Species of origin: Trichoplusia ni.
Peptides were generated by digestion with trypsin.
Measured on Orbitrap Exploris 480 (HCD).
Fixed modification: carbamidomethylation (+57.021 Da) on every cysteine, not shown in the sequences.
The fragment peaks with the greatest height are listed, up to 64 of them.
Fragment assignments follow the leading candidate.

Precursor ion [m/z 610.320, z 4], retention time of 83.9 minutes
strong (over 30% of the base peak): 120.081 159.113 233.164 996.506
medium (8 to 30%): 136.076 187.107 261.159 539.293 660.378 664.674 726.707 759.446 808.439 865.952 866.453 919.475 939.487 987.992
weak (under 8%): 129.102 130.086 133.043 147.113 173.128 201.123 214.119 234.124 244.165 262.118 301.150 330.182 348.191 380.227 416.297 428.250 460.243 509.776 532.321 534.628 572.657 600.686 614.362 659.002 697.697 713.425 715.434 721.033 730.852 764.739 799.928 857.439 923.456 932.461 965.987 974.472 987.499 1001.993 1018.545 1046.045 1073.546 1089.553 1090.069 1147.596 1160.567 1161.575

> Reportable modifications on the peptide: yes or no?
None to report.

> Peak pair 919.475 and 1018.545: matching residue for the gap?
The gap is 99.070, which matches valine (V), residue mass 99.068.

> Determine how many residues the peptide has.
Number of residues: 21.

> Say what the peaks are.
y1: 147.113
y5: 532.321
y6: 660.378
y7: 759.446
y7^2: 380.227
y8: 919.475
y8^2: 460.243
y9: 1018.545
y9^2: 509.776
y10: 1147.596
y14^2: 808.439
y14^3: 539.293
y15^2: 865.952
y16^2: 939.487
y17^2: 996.506
y17^3: 664.674
y18^2: 1046.045
y18^3: 697.697
y19^2: 1089.553
y19^3: 726.707
b2: 261.159
b3: 348.191
y1-H2O: 129.102
y1-NH3: 130.086
y14-NH3^2: 799.928
y15-NH3^2: 857.439
y17-H2O^2: 987.499
y17-NH3^2: 987.992
b3-H2O: 330.182
a2: 233.164
internal SV-CO: 159.113
internal LS-CO: 173.128
internal SV: 187.107
internal LS: 201.123
internal VN: 214.119
internal NF-CO: 234.124
internal NF: 262.118
internal SVN: 301.150
Imm-F: 120.081
Imm-C(cam): 133.043
y15^2 isotope: 866.453

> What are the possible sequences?
FLSVNFDQRLAEVCVQRAGTK
Estimated probability: 99%

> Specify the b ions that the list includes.
b2 and b3.

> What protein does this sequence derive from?
DNA ligase 1 isoform X1 (LOC113501346, A0A7E5WDK9), residues 725 to 745.

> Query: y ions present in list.
y1, y5, y6, y7, y8, y9, y10, y14, y15, y16, y17, y18 and y19.